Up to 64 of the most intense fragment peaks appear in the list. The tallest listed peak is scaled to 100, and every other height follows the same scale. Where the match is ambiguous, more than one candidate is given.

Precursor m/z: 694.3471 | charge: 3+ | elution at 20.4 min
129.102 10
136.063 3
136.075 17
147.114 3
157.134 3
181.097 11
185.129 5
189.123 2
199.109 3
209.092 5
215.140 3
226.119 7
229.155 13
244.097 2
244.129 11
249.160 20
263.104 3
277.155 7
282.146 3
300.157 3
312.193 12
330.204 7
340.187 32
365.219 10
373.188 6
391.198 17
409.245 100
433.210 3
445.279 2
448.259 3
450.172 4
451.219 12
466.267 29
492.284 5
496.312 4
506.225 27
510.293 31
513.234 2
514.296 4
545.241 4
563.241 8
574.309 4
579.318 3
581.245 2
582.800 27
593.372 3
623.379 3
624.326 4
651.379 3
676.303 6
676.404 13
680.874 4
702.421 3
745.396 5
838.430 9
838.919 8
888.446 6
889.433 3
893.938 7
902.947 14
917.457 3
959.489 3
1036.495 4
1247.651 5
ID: YLEGEELSSEEIKQ[+0.9840]GLQK, probability 90%; YLEGEELSSEEIKQGLQ[+0.9840]K, probability 5%
Theoretical neutral mass: 2080.0212 Da | Explained intensity: 19% | Bonds covered: 9 of 17 | From protein: Elongation factor G (SAMN02745219_00901, A0A1M6DGA6) | Position in protein: 225-242
Annotated peaks (top candidate): {"249.160": "a2", "136.075": "Imm-Y", "902.947": "y16(2+)", "129.102": "y1-H2O", "838.430": "y15(2+)", "893.938": "y16-H2O(2+)", "277.155": "b2", "1247.651": "y11", "745.396": "y13(2+)", "624.326": "y11(2+)", "680.874": "y12(2+)", "702.421": "y6", "959.489": "y17(2+)", "147.114": "y1", "445.279": "y4"}

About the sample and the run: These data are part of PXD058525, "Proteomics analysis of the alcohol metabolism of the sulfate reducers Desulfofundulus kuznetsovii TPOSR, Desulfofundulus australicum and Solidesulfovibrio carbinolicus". Experimental condition: organism: Desulfofundulus kuznetsovii; strain: TPOSR; material: cells; genotype: wild type; treatment: electron donor: lactate (control); dose: 20 mM; time: mid-exponential phase; setting: 55 °C. Cleavage enzyme: trypsin. The peptide ions were fragmented by HCD; the mass spectrometer was Orbitrap Exploris 480.